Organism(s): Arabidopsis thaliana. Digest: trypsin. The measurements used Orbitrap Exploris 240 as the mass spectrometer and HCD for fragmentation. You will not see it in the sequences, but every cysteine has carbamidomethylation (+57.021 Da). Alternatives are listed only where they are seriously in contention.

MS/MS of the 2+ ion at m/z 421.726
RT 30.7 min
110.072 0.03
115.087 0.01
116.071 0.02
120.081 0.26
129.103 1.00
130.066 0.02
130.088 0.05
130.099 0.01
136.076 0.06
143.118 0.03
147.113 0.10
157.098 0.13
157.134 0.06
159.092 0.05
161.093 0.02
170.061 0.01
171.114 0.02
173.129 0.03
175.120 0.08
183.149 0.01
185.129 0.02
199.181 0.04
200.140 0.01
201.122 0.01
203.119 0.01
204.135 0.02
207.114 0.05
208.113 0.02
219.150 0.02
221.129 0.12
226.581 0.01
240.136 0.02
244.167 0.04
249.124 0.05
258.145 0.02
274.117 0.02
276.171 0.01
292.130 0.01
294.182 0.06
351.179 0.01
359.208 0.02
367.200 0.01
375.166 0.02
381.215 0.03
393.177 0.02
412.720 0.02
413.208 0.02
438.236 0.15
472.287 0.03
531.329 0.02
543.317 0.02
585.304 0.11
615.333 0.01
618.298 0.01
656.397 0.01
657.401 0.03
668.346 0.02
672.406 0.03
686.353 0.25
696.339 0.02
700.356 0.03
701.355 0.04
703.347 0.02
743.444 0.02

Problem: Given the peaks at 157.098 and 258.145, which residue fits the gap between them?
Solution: With a residue mass of 101.048, threonine (T) matches the gap of 101.047.

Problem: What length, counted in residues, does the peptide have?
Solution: It has 8 residues.

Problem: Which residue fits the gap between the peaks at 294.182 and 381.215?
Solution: Delta = 87.033; match: serine (S) (residue mass 87.032).

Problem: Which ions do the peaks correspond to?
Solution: {"147.11": "y1+ +K", "294.18": "y2+ +F", "381.22": "y3+ +S", "438.24": "y4+ +G", "585.30": "y5+ +F", "686.35": "y6+ +T", "157.10": "b2+ +GV", "258.15": "b3+ +T", "696.34": "b7+", "130.09": "y1-NH3+", "276.17": "y2-H2O+", "668.35": "y6-H2O+", "240.14": "b3-H2O+", "129.10": "a2+", "412.72": "precursor-H2O++", "413.21": "precursor-NH3++", "173.13": "int(VT-CO)", "201.12": "int(VT)", "221.13": "int(TF-CO)", "249.12": "int(TF)", "274.12": "int(FGS-H2O)", "292.13": "int(FGS)", "393.18": "int(TFGS)", "120.08": "imm F"}

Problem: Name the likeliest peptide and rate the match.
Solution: GVTFGSFK, 0.99

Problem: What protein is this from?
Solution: Protein CHLOROPLAST J-LIKE DOMAIN 1, chloroplastic (CJD1, Q93WG3), residues 131 to 138; number of other genes with the same peptide: 3.

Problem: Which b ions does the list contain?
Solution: b2, b3 and b7.

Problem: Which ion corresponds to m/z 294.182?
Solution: The peak at m/z 294.182 is the ion y2+, which here means the last 2 residues (FK), charge 1+.